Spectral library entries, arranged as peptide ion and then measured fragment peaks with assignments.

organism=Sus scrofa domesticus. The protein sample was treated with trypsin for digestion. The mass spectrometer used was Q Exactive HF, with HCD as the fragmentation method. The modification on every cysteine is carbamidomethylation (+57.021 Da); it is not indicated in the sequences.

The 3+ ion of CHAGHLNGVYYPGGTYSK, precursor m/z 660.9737
[
137.079,3
172.072,3 [internal NG]
212.103,5 [internal PGG]
234.146,9 [y2]
253.076,3
266.125,5 [internal HAG]
268.111,6
271.142,3 [internal NGV]
281.071,7
282.111,8 [b5²⁺]
285.157,4 [internal LNG]
295.141,9
298.097,19 [b2]
299.140,7
313.151,8 [internal PGGT]
324.656,4
338.655,4 [b6²⁺]
355.180,21 [y7²⁺]
369.135,6 [b3]
381.678,4
387.167,3 [b7-NH3²⁺]
395.675,15 [b7²⁺]
397.208,8 [y3]
410.188,3
415.181,6 [b8-H2O²⁺]
415.675,11 [b8-NH3²⁺]
424.185,66 [b8²⁺]
430.209,4
448.221,6
450.718,8
451.209,17
458.204,10
459.722,28
464.720,3 [b9-H2O²⁺]
465.210,4 [b9-NH3²⁺]
473.719,21 [b9²⁺]
476.215,6 [internal PGGTY]
498.259,5 [y4]
535.221,7 [a5]
545.235,5
546.740,3 [b10-NH3²⁺]
550.275,5
555.261,10
555.754,4
556.272,3
563.214,22 [b5]
581.258,6
612.300,15 [y6]
648.304,3 [a6]
676.303,7 [b6]
691.340,10 [y7-H2O]
709.352,100 [y7]
847.362,10 [b8]
854.407,3 [y8-H2O]
872.419,19 [y8]
918.430,6
929.419,6 [b9-NH3]
946.430,14 [b9]
1035.477,16 [y9]
1092.470,4 [b10-NH3]
1109.491,10 [b10]
1191.586,3 [y11]
1272.557,3 [b11]
1273.585,3
]
Probability correct: 99%

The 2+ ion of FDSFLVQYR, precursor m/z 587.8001
[
84.045,3 [Q-NH3 immonium]
84.081,4
86.097,28 [L/I immonium]
91.055,2
92.013,3
92.020,2
101.071,3 [Q immonium]
102.055,3
103.055,2
110.072,3
120.081,100 [F immonium]
129.103,8
136.076,20 [Y immonium]
143.118,4
144.077,8
147.113,3
158.093,6 [y1-NH3]
169.134,6
175.119,16 [y1]
185.166,3 [internal LV-CO]
191.118,5
197.129,6
198.124,2
201.124,3
203.067,3 [internal DS]
207.113,13
213.161,2 [internal LV]
217.098,16
228.134,3 [internal VQ]
233.165,3 [internal FL-CO]
235.108,31 [a2]
243.146,7
251.151,5
261.160,3 [internal FL]
263.103,29 [b2]
302.188,2
304.130,3
311.171,2
321.157,4 [y2-NH3]
330.183,2 [internal SFL-H2O]
332.124,16 [b3-H2O]
338.184,8 [y2]
341.219,2 [internal LVQ]
348.193,4 [internal SFL]
350.135,12 [b3]
398.218,4
415.237,4
431.202,2
434.227,3
449.216,3 [y3-NH3]
451.198,5
466.242,15 [y3]
547.308,3
565.310,36 [y4]
678.394,36 [y5]
743.424,4
763.426,2
825.464,13 [y6]
829.472,8
901.456,3
902.467,7
903.453,3
912.494,30 [y7]
1027.524,8 [y8]
]
Probability correct: 99%

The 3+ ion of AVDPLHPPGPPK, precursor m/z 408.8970
[
86.097,14 [L/I immonium]
92.015,2
100.076,1
110.072,52 [H immonium]
120.081,2
127.087,2 [internal PG-CO]
129.102,4 [y1-H2O]
130.087,1 [y1-NH3]
138.066,2
143.118,100 [a2]
147.113,3 [y1]
155.082,4 [internal PG]
156.076,2
169.097,1
171.113,23 [b2]
183.149,7 [internal PL-CO]
185.092,5 [internal DP-CO]
187.108,2 [internal VD-CO]
196.061,2
211.145,3 [internal PL]
213.087,7 [internal DP]
213.124,1
215.103,4 [internal VD]
223.156,2 [internal LH-CO]
226.155,3 [y2-H2O]
228.171,5
234.124,2
235.119,3 [internal HP]
244.166,11 [y2]
251.151,5 [internal LH]
252.133,4 [internal PPG]
279.145,3
286.140,3 [b3]
296.677,4 [y6²⁺]
308.162,3
313.853,2 [y9³⁺]
314.160,3
323.208,2 [y3-H2O]
326.172,3 [internal DPL]
341.219,9 [y3]
348.203,10 [internal PLH]
348.695,2
349.194,3
356.200,2
357.683,1
365.206,12 [y7²⁺]
389.193,3 [internal HPPG]
398.240,6 [y4]
406.209,1
426.740,2
435.236,5
461.270,1
463.228,9 [internal DPLH]
464.248,5
470.274,11 [y9²⁺]
495.294,10 [y5]
505.279,2
527.789,4 [y10²⁺]
574.335,5
592.346,54 [y6]
599.329,5 [internal PLHPPG]
711.395,3
714.357,8
729.403,6 [y7]
]
Probability correct: 99%

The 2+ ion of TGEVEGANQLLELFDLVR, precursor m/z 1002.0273
[
138.054,11
141.135,12
155.082,14
158.092,24 [y1-NH3]
159.076,37 [b2]
168.936,15
171.113,15
175.119,44 [y1]
175.919,13
187.071,29 [internal GE]
207.115,16
213.087,20
229.119,21 [internal EV]
244.111,17
244.165,62
288.118,87 [b3]
314.139,23
372.142,27
387.274,39 [y3]
484.241,31
576.268,30
762.450,61 [y6]
891.493,36 [y7]
1004.578,86 [y8]
1036.030,28
1117.661,50 [y9]
1118.679,43
1245.721,35 [y10]
1359.757,64 [y11]
1487.812,59 [y13]
1488.827,100 [y13 isotope]
1617.860,41
1718.358,29
]
Probability correct: 99%

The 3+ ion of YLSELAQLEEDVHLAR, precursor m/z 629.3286
[
136.076,100 [Y immonium]
157.134,3 [internal LA-CO]
171.077,3
175.119,12 [y1]
183.077,5
185.129,6 [internal LA]
189.087,11 [internal SE-CO]
197.129,4
200.103,15 [internal AQ]
201.124,3 [internal LS]
214.156,3 [internal QL-CO]
215.139,6 [internal EL-CO]
216.098,5
217.082,40 [internal SE]
225.125,3 [internal EL-H2O]
242.151,3 [internal QL]
243.134,6 [internal EL]
244.094,3
246.156,12 [y2]
248.655,3 [y4²⁺]
249.160,88 [a2]
277.154,19 [b2]
298.190,3 [y5²⁺]
302.172,2
312.156,10 [internal LSE-H2O]
313.188,12 [internal LAQ]
330.166,30 [internal LSE]
346.178,4 [b3-H2O]
359.241,17 [y3]
364.189,3 [b3]
383.193,4
384.154,3
401.203,10 [internal SELA]
475.225,3
496.299,25 [y4]
529.268,3
541.286,5 [y9²⁺]
595.368,28 [y5]
596.310,5 [y10-H2O²⁺]
596.390,10
596.805,16 [y10-NH3²⁺]
623.318,4 [p-H2O³⁺]
624.337,3
640.835,7 [y11²⁺]
642.354,3
671.420,4
697.386,3
710.395,19 [y6]
723.343,3
742.454,5
805.426,3
821.434,3 [y7-H2O]
839.437,32 [y7]
950.474,6 [y8-H2O]
951.464,4
968.480,52 [y8]
1081.565,48 [y9]
1191.612,4 [y10-H2O]
1192.603,13 [y10-NH3]
1209.626,17 [y10]
1246.650,3
1263.657,3
1280.659,15 [y11]
1393.756,3 [y12]
]
Probability correct: 99%